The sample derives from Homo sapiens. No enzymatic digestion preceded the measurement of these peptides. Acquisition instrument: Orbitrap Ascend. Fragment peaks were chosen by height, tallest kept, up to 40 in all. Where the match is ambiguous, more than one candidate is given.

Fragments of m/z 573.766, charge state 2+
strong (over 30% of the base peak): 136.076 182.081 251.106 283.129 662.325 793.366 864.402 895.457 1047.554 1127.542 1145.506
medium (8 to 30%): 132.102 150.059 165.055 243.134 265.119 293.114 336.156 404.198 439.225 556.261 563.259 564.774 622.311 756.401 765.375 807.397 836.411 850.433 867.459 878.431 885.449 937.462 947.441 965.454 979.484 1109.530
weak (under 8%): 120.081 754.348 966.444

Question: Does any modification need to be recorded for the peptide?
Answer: No, none.

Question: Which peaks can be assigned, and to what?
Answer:
- Y immonium, 136.076
- y1, 182.081
- y2-H2O, 265.119
- y2, 283.129
- y3-H2O, 336.156
- b4, 563.259
- b5, 662.325
- a6, 765.375
- b6, 793.366
- a7, 836.411
- b7, 864.402
- a8, 937.462
- b8-H2O, 947.441
- b8, 965.454

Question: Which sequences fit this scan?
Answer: RYNEVMATY [99%]

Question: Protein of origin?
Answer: Serine/threonine-protein kinase MARK2 (MARK2, Q7KZI7), residues 350 to 358.

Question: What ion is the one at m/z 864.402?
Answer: m/z 864.402 is identified as b7, representing the first 7 residues (RYNEVMA), charge 1+.

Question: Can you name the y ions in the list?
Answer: y1 and y2.